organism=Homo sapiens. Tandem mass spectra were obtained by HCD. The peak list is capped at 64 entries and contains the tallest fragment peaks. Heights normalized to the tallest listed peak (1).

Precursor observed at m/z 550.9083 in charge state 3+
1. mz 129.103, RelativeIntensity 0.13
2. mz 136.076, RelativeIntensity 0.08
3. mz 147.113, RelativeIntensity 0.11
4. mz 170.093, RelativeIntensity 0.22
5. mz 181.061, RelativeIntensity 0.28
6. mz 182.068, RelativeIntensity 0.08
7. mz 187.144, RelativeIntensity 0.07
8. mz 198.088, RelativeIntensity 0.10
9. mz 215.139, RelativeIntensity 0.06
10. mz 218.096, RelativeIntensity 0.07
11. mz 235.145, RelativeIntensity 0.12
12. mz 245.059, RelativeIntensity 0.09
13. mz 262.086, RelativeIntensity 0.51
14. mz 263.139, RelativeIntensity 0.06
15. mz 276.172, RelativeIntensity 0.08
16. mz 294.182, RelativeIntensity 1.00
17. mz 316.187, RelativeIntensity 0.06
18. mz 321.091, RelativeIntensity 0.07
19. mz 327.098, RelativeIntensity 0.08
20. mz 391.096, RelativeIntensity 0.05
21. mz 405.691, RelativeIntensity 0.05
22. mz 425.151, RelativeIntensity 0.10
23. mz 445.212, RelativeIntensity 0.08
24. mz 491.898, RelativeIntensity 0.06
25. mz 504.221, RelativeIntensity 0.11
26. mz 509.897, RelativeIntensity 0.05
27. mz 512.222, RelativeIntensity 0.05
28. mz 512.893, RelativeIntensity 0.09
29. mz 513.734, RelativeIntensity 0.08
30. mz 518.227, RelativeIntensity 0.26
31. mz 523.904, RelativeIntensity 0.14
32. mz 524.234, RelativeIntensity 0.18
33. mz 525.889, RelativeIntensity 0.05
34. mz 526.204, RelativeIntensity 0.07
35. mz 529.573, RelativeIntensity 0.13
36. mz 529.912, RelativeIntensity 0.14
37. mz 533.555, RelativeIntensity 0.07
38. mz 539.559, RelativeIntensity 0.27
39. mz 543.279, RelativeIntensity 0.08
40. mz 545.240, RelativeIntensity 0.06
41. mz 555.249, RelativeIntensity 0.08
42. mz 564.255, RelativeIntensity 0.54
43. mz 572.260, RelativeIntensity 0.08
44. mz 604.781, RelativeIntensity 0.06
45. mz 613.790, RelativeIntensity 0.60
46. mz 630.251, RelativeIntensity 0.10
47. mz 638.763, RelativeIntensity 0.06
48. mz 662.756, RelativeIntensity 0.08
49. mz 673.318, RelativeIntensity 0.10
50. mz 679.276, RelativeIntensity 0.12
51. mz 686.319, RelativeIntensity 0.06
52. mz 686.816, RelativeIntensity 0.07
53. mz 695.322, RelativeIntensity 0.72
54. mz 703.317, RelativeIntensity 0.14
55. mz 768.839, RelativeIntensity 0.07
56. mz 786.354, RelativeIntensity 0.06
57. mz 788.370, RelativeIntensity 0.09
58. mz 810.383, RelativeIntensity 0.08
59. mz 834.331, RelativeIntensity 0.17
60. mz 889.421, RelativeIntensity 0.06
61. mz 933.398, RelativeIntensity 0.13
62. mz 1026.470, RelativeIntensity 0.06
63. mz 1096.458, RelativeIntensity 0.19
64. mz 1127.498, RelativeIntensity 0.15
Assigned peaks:
m/z 294.18: y(2)
m/z 695.32: y(11)++
m/z 613.79: y(10)++
m/z 564.26: y(9)++
m/z 262.09: b(2)
m/z 1127.50: y(9)
m/z 529.91: p-CH4SO+++ isotope
m/z 129.10: y(1)-H2O
m/z 529.57: p-CH4SO+++
m/z 679.28: b(11)++
m/z 235.15: int. YV-CO
m/z 147.11: y(1)
m/z 425.15: b(3)
m/z 673.32: y(5)
m/z 198.09: b(2)-CH4SO
m/z 512.89: y(12)+++
m/z 245.06: b(2)-NH3
m/z 513.73: y(8)++
m/z 810.38: y(6)
m/z 555.25: y(4)-NH3
m/z 276.17: y(2)-H2O
m/z 136.08: immonium Y
m/z 686.82: y(11)-NH3++
m/z 768.84: y(12)++
m/z 545.24: p-NH3+++
m/z 686.32: y(11)-H2O++
m/z 1026.47: y(8)
m/z 263.14: int. YV
m/z 604.78: y(10)-H2O++
m/z 405.69: y(6)++
Candidate sequences:
1. NM(ox)YVTSEHTYDFK [secure]
Modifications: oxidation on M2 | Elemental formula: C73H103N17O25S | Calculated mass: 1649.7032 Da | Source protein: Ribonucleoside-diphosphate reductase large subunit (RRM1, P23921)